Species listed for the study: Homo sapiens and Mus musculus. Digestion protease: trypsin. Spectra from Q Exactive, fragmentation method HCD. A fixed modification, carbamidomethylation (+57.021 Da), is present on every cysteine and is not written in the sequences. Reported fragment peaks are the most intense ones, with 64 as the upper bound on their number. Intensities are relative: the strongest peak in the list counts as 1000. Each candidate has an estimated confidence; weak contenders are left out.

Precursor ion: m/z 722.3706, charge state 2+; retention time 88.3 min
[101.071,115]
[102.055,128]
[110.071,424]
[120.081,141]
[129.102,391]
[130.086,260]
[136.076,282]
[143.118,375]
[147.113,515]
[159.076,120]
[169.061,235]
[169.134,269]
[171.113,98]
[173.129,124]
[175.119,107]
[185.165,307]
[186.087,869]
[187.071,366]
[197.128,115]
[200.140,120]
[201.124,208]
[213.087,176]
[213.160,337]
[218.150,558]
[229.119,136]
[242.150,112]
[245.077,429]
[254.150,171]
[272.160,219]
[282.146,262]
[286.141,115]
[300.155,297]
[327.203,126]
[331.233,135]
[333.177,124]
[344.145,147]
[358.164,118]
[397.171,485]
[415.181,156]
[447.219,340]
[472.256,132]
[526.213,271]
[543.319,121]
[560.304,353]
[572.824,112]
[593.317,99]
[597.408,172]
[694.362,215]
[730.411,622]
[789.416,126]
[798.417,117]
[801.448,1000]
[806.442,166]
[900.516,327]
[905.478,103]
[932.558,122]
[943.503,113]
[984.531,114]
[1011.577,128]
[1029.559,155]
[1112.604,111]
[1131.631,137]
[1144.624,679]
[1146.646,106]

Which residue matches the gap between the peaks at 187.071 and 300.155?
The interval measures 113.084 and matches leucine or isoleucine (L/I), residue mass 113.084.

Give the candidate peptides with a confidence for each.
EGLDEVAGIINDAK
ID confidence: 99%

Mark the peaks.
147.113 is y_1 +K; 218.150 is y_2 +A; 333.177 is y_3 +D; 447.219 is y_4 +N; 560.304 is y_5 +I; 730.411 is y_7 +GI; 801.448 is y_8 +A; 900.516 is y_9 +V; 1029.559 is y_10 +E; 187.071 is b_2 +EG; 300.155 is b_3 +L; 415.181 is b_4 +D; 129.102 is y_1-H2O; 130.086 is y_1-NH3; 200.140 is y_2-H2O; 201.124 is y_2-NH3; 169.061 is b_2-H2O; 282.146 is b_3-H2O; 397.171 is b_4-H2O; 526.213 is b_5-H2O; 102.055 is a_1; 159.076 is a_2; 272.160 is a_3; 143.118 is int. GL-CO; 171.113 is int. GL; 229.119 is int. LD; 242.150 is int. AGI; 245.077 is int. DE; 286.141 is int. GLD; 344.145 is int. DEV; 358.164 is int. LDE

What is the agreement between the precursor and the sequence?
Compared with the calculated m/z (722.3699), the error amounts to +0.9 ppm.

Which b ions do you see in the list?
b2, b3 and b4.

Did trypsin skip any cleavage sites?
It has none.